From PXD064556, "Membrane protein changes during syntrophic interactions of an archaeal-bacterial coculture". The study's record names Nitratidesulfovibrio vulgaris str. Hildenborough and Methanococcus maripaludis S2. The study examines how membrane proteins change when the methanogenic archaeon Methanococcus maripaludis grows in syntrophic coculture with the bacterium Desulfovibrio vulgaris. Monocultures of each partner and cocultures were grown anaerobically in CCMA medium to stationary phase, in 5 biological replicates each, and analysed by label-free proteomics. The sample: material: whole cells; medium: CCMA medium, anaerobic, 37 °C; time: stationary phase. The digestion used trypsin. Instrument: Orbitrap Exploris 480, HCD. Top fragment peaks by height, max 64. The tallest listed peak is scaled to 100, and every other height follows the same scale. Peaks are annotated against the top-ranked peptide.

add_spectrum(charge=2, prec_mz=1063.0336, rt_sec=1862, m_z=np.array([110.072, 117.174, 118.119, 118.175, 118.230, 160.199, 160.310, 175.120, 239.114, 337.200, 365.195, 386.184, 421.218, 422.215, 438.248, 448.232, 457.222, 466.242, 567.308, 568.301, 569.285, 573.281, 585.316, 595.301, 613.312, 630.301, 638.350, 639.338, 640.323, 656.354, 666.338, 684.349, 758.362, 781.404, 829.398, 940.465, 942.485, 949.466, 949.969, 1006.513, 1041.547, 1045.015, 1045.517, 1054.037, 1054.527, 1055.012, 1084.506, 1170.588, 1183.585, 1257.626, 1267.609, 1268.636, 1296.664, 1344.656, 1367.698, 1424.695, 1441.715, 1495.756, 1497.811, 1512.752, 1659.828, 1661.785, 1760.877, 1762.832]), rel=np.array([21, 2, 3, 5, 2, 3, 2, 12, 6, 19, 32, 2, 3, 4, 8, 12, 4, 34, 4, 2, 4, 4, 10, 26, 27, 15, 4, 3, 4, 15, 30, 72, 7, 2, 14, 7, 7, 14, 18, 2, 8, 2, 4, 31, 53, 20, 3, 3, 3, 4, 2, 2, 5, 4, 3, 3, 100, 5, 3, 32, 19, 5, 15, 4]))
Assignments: 175.120 y1 +R, 573.281 y4 +PWD, 630.301 y5 +G, 758.362 y6 +Q, 829.398 y7 +A, 942.485 y8 +I, 1041.547 y9 +V, 1170.588 y10 +E, 1257.626 y11 +S, 1344.656 y12 +S, 1441.715 y13 +P, 1512.752 y14 +A, 1659.828 y15 +F, 1760.877 y16 +T, 949.466 y17^2 +H, 365.195 b4, 466.242 b5 +T, 613.312 b6 +F, 684.349 b7 +A, 781.404 b8 +P, 1084.506 b11 +SSE, 1183.585 b12 +V, 1296.664 b13 +I, 1367.698 b14 +A, 1495.756 b15 +Q, 1424.695 y13-NH3, 940.465 y17-H2O^2, 448.232 b5-H2O, 595.301 b6-H2O, 666.338 b7-H2O, 337.200 a4, 438.248 a5, 585.316 a6, 656.354 a7, 1054.037 precursor-H2O^2, 1054.527 precursor-NH3^2, 239.114 internal-HT, 386.184 internal-HTF, 457.222 internal-HTFA, 110.072 Imm-H, 949.969 y17^2+i
Peptide: GGLHTFAPSSEVIAQGPWDR (99%)
Modified residues: none
Calculated mass: 2124.0389 Da
Share of listed intensity explained: 89%
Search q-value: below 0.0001
Protein: OmpA family protein (DVU_1422, Q72C62)
Position in protein: 93-112
Taxon: Nitratidesulfovibrio vulgaris